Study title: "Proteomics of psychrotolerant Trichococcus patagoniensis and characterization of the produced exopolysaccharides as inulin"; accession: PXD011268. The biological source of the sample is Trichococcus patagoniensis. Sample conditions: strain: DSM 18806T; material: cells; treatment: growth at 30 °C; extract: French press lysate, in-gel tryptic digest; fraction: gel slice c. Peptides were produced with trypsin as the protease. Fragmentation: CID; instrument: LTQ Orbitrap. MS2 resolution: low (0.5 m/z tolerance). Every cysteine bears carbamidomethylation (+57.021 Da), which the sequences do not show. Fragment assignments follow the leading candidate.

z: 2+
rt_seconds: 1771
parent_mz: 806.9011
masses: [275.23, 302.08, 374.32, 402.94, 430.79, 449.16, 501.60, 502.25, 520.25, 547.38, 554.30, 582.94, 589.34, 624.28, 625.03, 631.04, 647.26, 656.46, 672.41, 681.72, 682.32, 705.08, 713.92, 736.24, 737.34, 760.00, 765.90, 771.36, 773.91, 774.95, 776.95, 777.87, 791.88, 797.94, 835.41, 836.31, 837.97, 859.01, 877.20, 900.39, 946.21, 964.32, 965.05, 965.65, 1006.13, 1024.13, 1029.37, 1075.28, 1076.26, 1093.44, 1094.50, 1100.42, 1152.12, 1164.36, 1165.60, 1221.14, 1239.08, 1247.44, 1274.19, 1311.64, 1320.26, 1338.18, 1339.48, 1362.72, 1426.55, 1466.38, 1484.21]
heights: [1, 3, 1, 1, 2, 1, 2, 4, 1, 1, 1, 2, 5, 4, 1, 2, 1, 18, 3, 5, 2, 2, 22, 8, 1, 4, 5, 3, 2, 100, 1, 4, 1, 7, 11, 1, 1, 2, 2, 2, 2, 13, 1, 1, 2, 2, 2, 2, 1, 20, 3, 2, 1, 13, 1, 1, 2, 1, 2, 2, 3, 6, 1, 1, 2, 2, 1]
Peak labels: 589.34 (y5); 736.24 (y6); 835.41 (y7); 964.32 (y8); 1093.44 (y9); 1164.36 (y10); 582.94 (y10^2); 1311.64 (y11); 656.46 (y11^2); 1426.55 (y12); 713.92 (y12^2); 302.08 (b3); 877.20 (b8); 1075.28 (y9-18); 631.04 (b6-18); 760.00 (b7-18); 1320.26 (b12-18); 797.94 (p-18^2); 737.34 (y6 M+1); 836.31 (y7 M+1); 1076.26 (y9-18 M+1); 1094.50 (y9 M+1)
Leading candidate: SVDFAEEVM(+15.99)SQVKK
ID confidence: high, 99%
Mods: oxidation on M9 | Chemical formula: C69H113N17O25S | Precursor mass error: +3.9 ppm | Matched intensity: 44% | Bond coverage: 8 of 13 | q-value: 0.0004 | Protein: Elongation factor Ts (tsf, A0A2T5IK99) | Organism: Trichococcus patagoniensis | Neutral mass: 1611.788 Da